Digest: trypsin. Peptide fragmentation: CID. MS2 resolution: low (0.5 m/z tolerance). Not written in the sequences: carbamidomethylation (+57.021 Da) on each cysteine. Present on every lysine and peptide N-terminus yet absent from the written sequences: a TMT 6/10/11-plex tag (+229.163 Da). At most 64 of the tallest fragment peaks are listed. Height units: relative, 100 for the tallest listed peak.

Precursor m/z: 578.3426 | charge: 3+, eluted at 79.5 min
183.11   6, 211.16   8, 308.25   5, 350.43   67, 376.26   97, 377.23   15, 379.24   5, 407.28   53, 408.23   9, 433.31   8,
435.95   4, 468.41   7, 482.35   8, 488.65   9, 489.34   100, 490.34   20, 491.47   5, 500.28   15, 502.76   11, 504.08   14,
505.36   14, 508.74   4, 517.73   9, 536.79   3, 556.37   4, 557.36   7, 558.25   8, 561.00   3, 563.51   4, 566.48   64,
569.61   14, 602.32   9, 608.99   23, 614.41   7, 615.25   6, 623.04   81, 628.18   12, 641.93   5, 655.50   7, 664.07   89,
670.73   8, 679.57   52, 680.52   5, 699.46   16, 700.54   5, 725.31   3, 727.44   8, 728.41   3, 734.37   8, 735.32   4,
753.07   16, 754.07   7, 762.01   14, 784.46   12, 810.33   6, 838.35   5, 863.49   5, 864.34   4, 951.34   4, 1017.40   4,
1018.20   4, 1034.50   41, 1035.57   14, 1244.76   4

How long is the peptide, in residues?
Residue count: 11.

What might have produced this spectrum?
{"YLPGPLQDMLK": "90%"}

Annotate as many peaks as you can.
376.26 → y1
377.23 → y1 13C
379.24 → b5++
435.95 → b6++
488.65 → y6++
489.34 → y2
490.34 → y2 13C
500.28 → b7++
602.32 → y3-H2O
623.04 → b9++
679.57 → b10++
863.49 → y5
1244.76 → b9

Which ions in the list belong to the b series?
b5, b6, b7, b9 and b10.

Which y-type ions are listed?
y1, y2, y5 and y6.

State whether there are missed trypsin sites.
None present.